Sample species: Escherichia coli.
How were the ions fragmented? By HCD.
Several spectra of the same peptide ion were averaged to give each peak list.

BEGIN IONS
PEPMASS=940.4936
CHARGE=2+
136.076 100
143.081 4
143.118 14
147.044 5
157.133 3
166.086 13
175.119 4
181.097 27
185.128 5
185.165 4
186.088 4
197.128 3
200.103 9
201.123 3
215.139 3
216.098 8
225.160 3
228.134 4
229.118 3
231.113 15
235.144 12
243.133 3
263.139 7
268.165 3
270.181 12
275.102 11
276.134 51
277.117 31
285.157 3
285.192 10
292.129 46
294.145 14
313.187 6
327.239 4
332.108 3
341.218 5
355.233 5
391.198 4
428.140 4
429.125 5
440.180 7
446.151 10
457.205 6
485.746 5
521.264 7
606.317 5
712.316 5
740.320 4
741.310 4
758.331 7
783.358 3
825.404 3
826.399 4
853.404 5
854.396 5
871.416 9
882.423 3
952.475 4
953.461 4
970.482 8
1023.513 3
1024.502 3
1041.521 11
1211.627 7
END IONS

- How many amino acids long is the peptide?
  18 residues long.

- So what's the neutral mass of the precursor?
  Take the m/z, subtract 1.00728, multiply what remains by 2, and you get 1878.973 Da.

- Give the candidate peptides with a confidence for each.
  AAGINTDDIVALGLVYQF (prob. 99%)

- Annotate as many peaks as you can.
  imm Y (136.076), b2+ (143.081), internal-AL-CO (157.133), y1+ (166.086), internal-AL (185.128), b3+ (200.103), internal-DI-CO (201.123), internal-NT (216.098), internal-IN (228.134), internal-DI (229.118), internal-VY-CO (235.144), internal-VY (263.139), internal-GLV (270.181), y2-H2O+ (276.134), y2-NH3+ (277.117), internal-GIN (285.157), a4+ (285.192), internal-YQ (292.129), y2+ (294.145), b4+ (313.187), internal-TDD (332.108), internal-VALG (341.218), internal-ALGL (355.233), internal-VYQ (391.198), y3-NH3+ (440.180), internal-NTDD (446.151), y3+ (457.205), b8-H2O+ (740.320), b8-NH3+ (741.310), b8+ (758.331), b9-H2O+ (853.404), b9-NH3+ (854.396), b9+ (871.416), b10-H2O+ (952.475), b10-NH3+ (953.461), b10+ (970.482), b11-H2O+ (1023.513), b11-NH3+ (1024.502), b11+ (1041.521), b13+ (1211.627)

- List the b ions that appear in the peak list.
  b2, b3, b4, b8, b9, b10, b11 and b13.

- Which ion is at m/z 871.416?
  The peak at m/z 871.416 is the ion b9+, which here means the first 9 residues (AAGINTDDI), charge 1+.